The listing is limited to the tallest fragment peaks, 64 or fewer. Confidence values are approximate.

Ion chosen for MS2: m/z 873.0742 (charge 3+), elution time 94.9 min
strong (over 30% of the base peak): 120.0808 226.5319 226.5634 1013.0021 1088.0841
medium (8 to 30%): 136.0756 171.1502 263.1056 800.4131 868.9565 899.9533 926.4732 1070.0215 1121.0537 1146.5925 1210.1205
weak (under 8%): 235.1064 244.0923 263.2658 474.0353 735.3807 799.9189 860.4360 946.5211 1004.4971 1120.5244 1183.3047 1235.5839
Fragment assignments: Imm-F = 120.0808; Imm-Y = 136.0756; a2 = 235.1064; b2 = 263.1056; y12^2 = 735.3807; y13^2 = 799.9189; y15^2 = 899.9533; y8 = 946.5211; y17-NH3^2 = 1004.4971; y17^2 = 1013.0021; y18^2 = 1070.0215; y19^2 = 1120.5244; y21^2 = 1235.5839
Rank 1: FDDTNPEAEEGRYFESILETVR
Match confidence: strong, 90%
Close rivals: -
Modifications: none; Chemical formula: C114H169N29O42; Calculated mass: 2616.1980 Da; Mass error: +1.1 ppm; Explained intensity: 43%; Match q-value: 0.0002; Stretches of unproven order: P6-E7, A8-E9, G11-F14, E15-R22

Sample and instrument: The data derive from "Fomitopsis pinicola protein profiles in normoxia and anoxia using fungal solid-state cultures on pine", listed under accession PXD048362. Organism(s): Fomitopsis pinicola. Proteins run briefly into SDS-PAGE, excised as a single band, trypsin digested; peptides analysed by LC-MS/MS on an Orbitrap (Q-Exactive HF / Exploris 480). Digestion of the proteins employed trypsin. For these measurements the instrument was Orbitrap Exploris 480.